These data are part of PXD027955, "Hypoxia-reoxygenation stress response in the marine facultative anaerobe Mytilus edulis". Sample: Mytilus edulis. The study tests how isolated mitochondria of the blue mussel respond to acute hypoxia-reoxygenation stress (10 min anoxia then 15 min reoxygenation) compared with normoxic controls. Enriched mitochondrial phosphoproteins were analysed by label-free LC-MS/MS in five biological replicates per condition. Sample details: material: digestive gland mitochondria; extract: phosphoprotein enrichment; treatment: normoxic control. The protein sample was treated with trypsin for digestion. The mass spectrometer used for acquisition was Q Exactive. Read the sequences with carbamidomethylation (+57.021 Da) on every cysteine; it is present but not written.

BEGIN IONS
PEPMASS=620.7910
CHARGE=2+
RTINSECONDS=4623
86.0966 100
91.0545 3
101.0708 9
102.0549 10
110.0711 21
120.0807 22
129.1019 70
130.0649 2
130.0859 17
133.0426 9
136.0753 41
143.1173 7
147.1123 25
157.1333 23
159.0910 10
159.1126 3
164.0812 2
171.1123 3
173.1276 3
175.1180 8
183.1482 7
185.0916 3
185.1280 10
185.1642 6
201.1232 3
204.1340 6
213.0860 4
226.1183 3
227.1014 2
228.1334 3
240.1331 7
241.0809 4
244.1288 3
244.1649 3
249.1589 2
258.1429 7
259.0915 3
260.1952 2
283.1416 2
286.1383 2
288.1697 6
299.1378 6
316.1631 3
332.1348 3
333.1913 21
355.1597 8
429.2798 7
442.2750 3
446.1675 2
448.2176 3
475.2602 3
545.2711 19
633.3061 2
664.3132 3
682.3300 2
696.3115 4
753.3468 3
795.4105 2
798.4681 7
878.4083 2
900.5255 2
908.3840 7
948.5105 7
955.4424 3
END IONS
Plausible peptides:
* N(deam)GICLHPDWK | very high
Modified residues: deamidation on N1; Elemental formula: C55H81N15O16S; Share of listed intensity explained: 58%; Backbone bonds with an ion: 7 of 9; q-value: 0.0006; Order not fixed by the main ion series: N1-I3
Annotated peaks: 147.1123 y1 +K | 333.1913 y2 +W | 448.2176 y3 +D | 545.2711 y4 +P | 682.3300 y5 +H | 795.4105 y6 +L | 955.4424 y7 +C | 286.1383 b3 +N(deam)GI | 446.1675 b4 +C | 696.3115 b6 +LH | 908.3840 b8 +PD | 129.1019 y1-H2O | 130.0859 y1-NH3 | 316.1631 y2-NH3 | 664.3132 y5-H2O | 258.1429 a3 | 143.1173 internal GI-CO | 171.1123 internal GI | 185.0916 internal PD-CO | 213.0860 internal PD | 86.0966 Imm-L/I | 110.0711 Imm-H | 133.0426 Imm-C(cam) | 159.0910 Imm-W